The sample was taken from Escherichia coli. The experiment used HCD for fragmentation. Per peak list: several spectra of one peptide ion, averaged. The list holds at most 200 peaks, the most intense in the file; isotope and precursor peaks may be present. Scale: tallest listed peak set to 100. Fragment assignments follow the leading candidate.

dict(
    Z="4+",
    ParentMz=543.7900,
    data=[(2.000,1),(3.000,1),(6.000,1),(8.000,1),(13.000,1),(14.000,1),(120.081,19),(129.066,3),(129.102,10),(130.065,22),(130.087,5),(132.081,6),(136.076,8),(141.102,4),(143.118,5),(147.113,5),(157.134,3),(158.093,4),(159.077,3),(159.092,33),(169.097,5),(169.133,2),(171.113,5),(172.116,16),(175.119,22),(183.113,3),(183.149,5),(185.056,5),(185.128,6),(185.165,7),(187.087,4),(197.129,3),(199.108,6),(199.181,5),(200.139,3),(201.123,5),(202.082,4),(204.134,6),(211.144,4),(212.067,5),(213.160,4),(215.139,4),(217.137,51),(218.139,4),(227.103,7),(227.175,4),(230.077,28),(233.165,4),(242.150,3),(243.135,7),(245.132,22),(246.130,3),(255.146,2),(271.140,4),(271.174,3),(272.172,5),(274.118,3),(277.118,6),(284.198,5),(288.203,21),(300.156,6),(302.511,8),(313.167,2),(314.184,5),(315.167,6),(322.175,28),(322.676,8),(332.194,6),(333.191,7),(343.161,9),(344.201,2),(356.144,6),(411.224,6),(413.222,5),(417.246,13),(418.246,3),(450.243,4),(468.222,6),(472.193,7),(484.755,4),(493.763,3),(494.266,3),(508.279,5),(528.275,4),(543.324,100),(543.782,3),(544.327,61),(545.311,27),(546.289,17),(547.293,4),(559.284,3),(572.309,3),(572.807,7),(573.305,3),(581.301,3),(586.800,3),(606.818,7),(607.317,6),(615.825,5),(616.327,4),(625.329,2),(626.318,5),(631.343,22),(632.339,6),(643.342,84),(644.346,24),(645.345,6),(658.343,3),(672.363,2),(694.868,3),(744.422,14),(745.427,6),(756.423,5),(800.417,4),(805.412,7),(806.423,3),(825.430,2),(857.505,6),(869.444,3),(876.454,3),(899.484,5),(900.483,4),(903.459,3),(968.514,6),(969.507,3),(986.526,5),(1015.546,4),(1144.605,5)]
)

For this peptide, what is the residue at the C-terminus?
Arginine, i.e. R.

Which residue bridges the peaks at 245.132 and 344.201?
The spacing comes out at 99.069. That corresponds to valine (V), residue mass 99.068.

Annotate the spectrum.
ion	m/z
y_1-NH3	158.093
imm. W	159.092
y_1	175.119
internal LP-CO	183.149
internal IV-CO	185.165
internal PE-CO	199.108
internal LP	211.144
internal IV	213.160
internal EL-CO	215.139
a_2	217.137
a_2 M+1	218.139
internal PE	227.103
internal LQ	242.150
internal EL	243.135
b_2	245.132
b_2 M+1	246.130
internal VGN	271.140
y_2-NH3	271.174
internal SW	274.118
y_2	288.203
y_5-H2O 2+	313.167
y_5 2+	322.175
y_5 2+ M+1	322.676
b_3	344.201
internal PEE	356.144
y_3	417.246
y_3 M+1	418.246
b_9 2+	508.279
y_4-H2O	528.275
y_4	546.289
y_4 M+1	547.293
b_10 2+	572.309
b_11-H2O 2+	606.818
b_11-H2O 2+ M+1	607.317
b_11 2+	615.825
b_11 2+ M+1	616.327
y_5-H2O	625.329
y_5-NH3	626.318
y_5	643.342
y_5 M+1	644.346
y_5 M+2	645.345
y_6	756.423
b_14-NH3 2+	805.412
b_15-H2O 2+	869.444
b_9	1015.546

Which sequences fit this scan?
{"MIVGNIHHLQSWLPEELR": "99%"}

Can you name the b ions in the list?
b2, b3, b9, b10 and b11.